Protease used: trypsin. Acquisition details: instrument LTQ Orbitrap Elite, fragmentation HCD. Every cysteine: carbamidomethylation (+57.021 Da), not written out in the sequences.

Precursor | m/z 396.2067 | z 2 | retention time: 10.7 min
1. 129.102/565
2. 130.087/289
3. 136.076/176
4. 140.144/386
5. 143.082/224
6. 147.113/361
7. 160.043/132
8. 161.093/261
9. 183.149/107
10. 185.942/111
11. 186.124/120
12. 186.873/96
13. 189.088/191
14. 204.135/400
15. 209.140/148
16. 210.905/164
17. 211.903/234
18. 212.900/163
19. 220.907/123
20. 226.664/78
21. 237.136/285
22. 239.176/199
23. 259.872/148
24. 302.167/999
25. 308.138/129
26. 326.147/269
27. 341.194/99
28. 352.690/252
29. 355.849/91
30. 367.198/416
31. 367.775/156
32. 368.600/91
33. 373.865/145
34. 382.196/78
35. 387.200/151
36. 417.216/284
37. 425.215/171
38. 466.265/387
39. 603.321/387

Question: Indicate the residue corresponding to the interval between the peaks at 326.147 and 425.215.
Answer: The match is valine (V): gap 99.068, residue mass 99.068.

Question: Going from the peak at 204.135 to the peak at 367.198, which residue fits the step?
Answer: The residue matching the gap of 163.063 is tyrosine (Y), residue mass 163.063.

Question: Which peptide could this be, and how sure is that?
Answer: STHVYGK
How sure: secure

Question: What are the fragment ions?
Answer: y5^2 = 302.167, y1-18 = 129.102, y3 = 367.198, y2 = 204.135, y4 = 466.265, y5 = 603.321, y1 = 147.113, y1-17 = 130.087, internal HV = 237.136, b3 = 326.147, a2 = 161.093, y6^2 = 352.690, b2 = 189.088, Y immonium = 136.076, b4 = 425.215, precursor-18^2 = 387.200, internal HV-28 = 209.140, b3-18 = 308.138, y2-18 = 186.124

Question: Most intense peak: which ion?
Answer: You are looking at y5^2 at m/z 302.167, which corresponds to the last 5 residues (HVYGK), charge 2+.

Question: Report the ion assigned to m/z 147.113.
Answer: The signal at m/z 147.113 is annotated y1: the last residue (K), charge 1+.

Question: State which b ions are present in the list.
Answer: b2, b3 and b4.